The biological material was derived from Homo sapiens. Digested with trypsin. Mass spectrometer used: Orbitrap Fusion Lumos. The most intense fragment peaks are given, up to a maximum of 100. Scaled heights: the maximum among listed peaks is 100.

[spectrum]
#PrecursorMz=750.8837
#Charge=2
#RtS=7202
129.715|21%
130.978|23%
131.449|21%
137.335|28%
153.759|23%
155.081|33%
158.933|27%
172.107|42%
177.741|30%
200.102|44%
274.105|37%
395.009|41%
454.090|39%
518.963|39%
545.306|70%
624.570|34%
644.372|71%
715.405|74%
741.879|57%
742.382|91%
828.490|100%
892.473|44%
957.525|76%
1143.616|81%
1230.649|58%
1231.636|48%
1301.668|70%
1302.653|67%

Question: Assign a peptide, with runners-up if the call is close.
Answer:
#1 QAASGEELAVAVAER (confidence 99%)

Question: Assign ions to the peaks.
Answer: y5 (545.306), y6 (644.372), y7 (715.405), y8 (828.490), y9 (957.525), y11 (1143.616), y12 (1230.649), y13 (1301.668), b2 (200.102), a2 (172.107), p-H2O(2+) (741.879), p-NH3(2+) (742.382), internal SGE (274.105)

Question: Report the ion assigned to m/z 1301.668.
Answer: The annotation at m/z 1301.668 is y13, which stands for the last 13 residues (ASGEELAVAVAER), charge 1+.

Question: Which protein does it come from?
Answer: Retinaldehyde-binding protein 1 (RLBP1, P12271), residues 73 to 87.

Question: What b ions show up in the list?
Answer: b2.